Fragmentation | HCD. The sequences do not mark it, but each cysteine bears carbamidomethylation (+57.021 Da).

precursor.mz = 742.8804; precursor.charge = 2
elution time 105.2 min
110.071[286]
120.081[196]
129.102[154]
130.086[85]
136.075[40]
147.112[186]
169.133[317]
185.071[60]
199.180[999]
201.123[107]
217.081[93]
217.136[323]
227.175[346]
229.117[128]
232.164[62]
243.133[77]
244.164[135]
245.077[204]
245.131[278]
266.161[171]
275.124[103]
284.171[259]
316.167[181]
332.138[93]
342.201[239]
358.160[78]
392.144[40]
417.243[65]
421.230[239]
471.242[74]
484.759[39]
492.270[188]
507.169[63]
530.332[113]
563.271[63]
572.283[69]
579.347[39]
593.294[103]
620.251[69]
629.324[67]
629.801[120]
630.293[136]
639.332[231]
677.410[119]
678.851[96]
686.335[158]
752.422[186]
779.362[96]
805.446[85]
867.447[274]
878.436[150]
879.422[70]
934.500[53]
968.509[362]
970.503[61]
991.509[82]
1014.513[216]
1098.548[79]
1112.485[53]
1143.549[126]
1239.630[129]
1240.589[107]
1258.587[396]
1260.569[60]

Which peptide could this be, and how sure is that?
* ILDEFDLFAHHK (confidence 0.99)

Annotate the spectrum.
199.180: a2, 1258.587: y10, 227.175: b2, 110.071: immonium H, 867.447: y7, 284.171: y2, 342.201: b3, 421.230: y3, 639.332: y5, 1014.513: y8, 245.077: internal DE, 120.081: immonium F, 492.270: y4, 147.112: y1, 752.422: y6, 266.161: y2-H2O, 686.335: y11++, 129.102: y1-H2O, 229.117: internal LD, 1143.549: y9, 629.801: y10++, 1240.589: y10-H2O, 201.123: internal LD-CO, 275.124: internal HH, 217.081: internal DE-CO, 130.086: y1-NH3, 358.160: internal LDE, 471.242: b4, 572.283: y9++, 563.271: y9-H2O++, 507.169: internal DEFD, 392.144: internal DEF

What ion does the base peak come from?
What appears at m/z 199.180 is a2, namely the first 2 residues (IL), charge 1+, minus CO.

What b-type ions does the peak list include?
b2, b3 and b4.